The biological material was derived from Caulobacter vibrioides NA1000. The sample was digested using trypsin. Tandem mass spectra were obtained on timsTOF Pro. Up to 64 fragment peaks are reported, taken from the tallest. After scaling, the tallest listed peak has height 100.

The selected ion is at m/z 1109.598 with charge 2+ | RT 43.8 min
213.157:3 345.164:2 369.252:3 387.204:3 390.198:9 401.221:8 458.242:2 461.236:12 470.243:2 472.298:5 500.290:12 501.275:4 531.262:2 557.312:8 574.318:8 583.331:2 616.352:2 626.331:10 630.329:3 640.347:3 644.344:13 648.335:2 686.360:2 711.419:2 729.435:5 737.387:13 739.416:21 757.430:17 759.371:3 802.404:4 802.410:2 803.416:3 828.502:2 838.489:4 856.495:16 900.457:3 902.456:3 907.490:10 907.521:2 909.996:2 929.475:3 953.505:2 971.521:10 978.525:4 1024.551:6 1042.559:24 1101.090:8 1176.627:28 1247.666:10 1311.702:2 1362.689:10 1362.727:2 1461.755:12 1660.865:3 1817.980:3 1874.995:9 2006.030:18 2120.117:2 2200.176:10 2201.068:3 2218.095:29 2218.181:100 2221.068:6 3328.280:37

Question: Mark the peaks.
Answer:
b2	213.157
y4	390.198
b4	401.221
y5	461.236
a5	472.298
b5	500.290
b6	557.312
y6	574.318
a7	616.352
b7-H2O	626.331
b7	644.344
a8	729.435
y7	737.387
b8-H2O	739.416
b8	757.430
a9	828.502
b9-H2O	838.489
b9	856.495
y9	907.490
y20-NH3^2	929.475
b10-H2O	953.505
b10	971.521
y10	978.525
b11-H2O	1024.551
b11	1042.559
parent-NH3^2	1101.090
y12	1176.627
y13	1247.666
b14	1311.702
y14	1362.689
y15	1461.755
y19	1817.980
y20	1874.995
y21	2006.030
parent	2218.181

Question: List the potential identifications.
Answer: VIMGVGSIVDAPTAGIYIAN(+0.98)GAK
Reliability: probable, 90%